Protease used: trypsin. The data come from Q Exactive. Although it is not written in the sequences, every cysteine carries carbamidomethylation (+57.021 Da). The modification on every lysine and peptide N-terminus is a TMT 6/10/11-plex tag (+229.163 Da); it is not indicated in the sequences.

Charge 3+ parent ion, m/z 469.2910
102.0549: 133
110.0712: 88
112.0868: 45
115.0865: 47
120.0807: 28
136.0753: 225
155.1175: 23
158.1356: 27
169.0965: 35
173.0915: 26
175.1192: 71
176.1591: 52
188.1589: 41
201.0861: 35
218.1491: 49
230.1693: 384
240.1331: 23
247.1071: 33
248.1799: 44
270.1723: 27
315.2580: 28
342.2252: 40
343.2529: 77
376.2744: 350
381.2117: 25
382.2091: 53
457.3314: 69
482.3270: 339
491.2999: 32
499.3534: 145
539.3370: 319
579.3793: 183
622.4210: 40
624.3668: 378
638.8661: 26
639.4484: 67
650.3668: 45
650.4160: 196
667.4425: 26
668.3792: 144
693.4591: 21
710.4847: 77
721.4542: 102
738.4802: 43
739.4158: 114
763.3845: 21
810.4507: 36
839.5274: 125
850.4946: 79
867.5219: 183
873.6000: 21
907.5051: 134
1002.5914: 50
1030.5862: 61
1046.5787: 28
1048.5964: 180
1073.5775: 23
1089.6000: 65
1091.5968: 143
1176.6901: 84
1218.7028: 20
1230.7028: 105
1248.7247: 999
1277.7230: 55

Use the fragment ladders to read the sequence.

The precursor at m/z 469.2910 with charge 3+ has a neutral mass of 1404.851 Da.

From a start of water plus a proton (19.018), the y ions read from the C-terminal end:
y1 376.2744: +357.2566 = K(+229.16)
y2 539.3370: +163.0626 = Y
y3 668.3792: +129.0422 = E
y4 739.4158: +71.0366 = A
y5 810.4507: +71.0349 = A
y6 907.5051: +97.0544 = P
The gap from the last y ion to the whole peptide (MH+) is 498.35, which corresponds to possibly L/I + R, after taking off the terminal +229.16

The b ions, taken from the N-terminus, build up from a proton (1.007):
b1 343.2529: +342.2456 = L/I with the terminal +229.16
b2 499.3534: +156.1005 = R
b4 667.4425: +168.0891 = possibly A + P
b5 738.4802: +71.0377 = A
b6 867.5219: +129.0417 = E
b7 1030.5862: +163.0643 = Y
Final b -> MH+ less water: 357.26 = K(+229.16)

The matching sequence is LRPAAEYK, which has a calculated mass of 1404.849 Da. The steps do not tell L from I, so the letters chosen there are not shown by the ladders.

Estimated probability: 0.99
Annotation: y1 (376.2744) | y2 (539.3370) | y2²⁺ (270.1723) | y3 (668.3792) | y4 (739.4158) | y5 (810.4507) | y6 (907.5051) | b1 (343.2529) | b2 (499.3534) | b4 (667.4425) | b5 (738.4802) | b6 (867.5219) | b7 (1030.5862) | y3-H2O (650.3668) | y7-NH3 (1046.5787) | b2-NH3 (482.3270) | b3-NH3 (579.3793) | b4-NH3 (650.4160) | b5-NH3 (721.4542) | b6-NH3 (850.4946) | a1 (315.2580) | a4 (639.4484) | a5 (710.4847) | a6 (839.5274) | a7 (1002.5914) | internal-PA (169.0965) | internal-AE-CO (173.0915) | internal-AE (201.0861) | internal-PAA (240.1331) | imm E (102.0549) | imm R-NH3 (112.0868) | imm Y (136.0753) | cleaved tag (230.1693)